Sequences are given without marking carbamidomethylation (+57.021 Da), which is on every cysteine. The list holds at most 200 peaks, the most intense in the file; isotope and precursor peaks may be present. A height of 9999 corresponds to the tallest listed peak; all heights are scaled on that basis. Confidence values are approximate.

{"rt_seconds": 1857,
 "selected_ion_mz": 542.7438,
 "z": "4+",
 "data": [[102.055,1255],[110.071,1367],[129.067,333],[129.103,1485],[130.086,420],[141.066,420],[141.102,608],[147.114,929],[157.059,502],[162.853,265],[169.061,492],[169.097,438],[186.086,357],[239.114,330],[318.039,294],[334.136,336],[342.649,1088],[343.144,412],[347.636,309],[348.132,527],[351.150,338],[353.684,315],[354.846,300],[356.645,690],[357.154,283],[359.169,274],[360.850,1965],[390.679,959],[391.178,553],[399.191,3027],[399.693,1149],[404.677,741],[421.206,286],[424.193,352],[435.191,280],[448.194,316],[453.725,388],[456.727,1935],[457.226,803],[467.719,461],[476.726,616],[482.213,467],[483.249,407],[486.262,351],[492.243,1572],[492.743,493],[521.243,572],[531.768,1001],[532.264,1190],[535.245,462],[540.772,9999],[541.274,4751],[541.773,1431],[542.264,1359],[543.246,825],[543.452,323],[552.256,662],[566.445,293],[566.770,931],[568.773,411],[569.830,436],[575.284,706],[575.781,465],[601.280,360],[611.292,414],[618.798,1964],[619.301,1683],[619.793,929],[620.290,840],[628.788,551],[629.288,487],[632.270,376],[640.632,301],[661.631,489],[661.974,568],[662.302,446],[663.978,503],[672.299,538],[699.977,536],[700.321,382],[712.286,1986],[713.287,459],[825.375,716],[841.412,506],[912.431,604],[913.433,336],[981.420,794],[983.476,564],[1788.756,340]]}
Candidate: ANTHQCLSCP[Oxidation]AASRPGCHK
How sure: 0.60
Explained peaks: 110.071 imm H, 129.103 y1-H2O, 130.086 y1-NH3, 147.114 y1, 169.061 b2-NH3, 186.086 b2, 347.636 b6-H2O²⁺, 348.132 b6-NH3²⁺, 356.645 b6²⁺, 404.677 b7-NH3²⁺, 421.206 y7²⁺, 424.193 b4, 448.194 b8-NH3²⁺, 456.727 y8²⁺, 457.226 y8²⁺+i, 483.249 y9-H2O²⁺, 492.243 y9²⁺, 492.743 y9²⁺+i, 552.256 b5, 628.788 y11²⁺, 629.288 y11²⁺+i, 661.631 y17³⁺, 672.299 y12²⁺, 712.286 b6, 713.287 b6+i, 825.375 b7, 841.412 y7, 912.431 y8, 913.433 y8+i, 983.476 y9

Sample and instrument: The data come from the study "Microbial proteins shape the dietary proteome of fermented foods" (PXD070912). Sample details: material: tempeh; extract: SDS lysate, S-Trap tryptic peptides. The peptides come from proteins digested with trypsin. Mass spectrometer: Orbitrap Exploris 480. Fragmentation method: HCD.